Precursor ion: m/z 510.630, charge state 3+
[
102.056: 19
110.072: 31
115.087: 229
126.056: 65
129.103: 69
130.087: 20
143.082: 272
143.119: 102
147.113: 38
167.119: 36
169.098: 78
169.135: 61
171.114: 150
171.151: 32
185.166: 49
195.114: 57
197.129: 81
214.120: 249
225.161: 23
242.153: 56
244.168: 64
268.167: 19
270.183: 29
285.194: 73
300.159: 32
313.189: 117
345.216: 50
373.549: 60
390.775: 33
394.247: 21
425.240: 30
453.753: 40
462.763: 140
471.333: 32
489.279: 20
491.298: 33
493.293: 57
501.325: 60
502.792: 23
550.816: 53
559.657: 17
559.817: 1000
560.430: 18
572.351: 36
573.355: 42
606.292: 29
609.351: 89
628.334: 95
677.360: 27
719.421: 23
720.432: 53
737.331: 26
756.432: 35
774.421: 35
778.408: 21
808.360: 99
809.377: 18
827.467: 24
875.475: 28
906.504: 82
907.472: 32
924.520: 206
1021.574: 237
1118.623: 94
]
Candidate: AAAVVPPPAKPADTPK [0.99]
Mods: none; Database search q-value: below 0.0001; Measured neutral mass: 1528.868 Da
Marked peaks: a2 at 115.09, y1-18 at 129.10, y1-17 at 130.09, b2 at 143.08, internal AV-28 at 143.12, y1 at 147.11, internal PP-28 at 167.12, internal PA at 169.10, internal VP-28 at 169.14, internal AV at 171.11, internal PP at 195.11, internal VP at 197.13, b3 at 214.12, internal AAV at 242.15, y2 at 244.17, internal AVV at 270.18, a4 at 285.19, b4 at 313.19, y3 at 345.22, b5-18 at 394.25, y9(2+) at 462.76, b6-18 at 491.30, y11-18(2+) at 550.82, y11(2+) at 559.82, y12(2+) at 609.35, y6 at 628.33, y7 at 756.43, y8 at 827.47, y9-18 at 906.50, y9 at 924.52, y10 at 1021.57, y11 at 1118.62

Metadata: Sample details: material: cells; genotype: wild type; treatment: electron donor: ethanol; dose: 20 mM; medium: sulfate basal medium with cobalt and vitamin B12; time: mid-exponential phase. The peptides result from digestion with trypsin. The peptide ions were fragmented by HCD; the mass spectrometer was Orbitrap Exploris 480.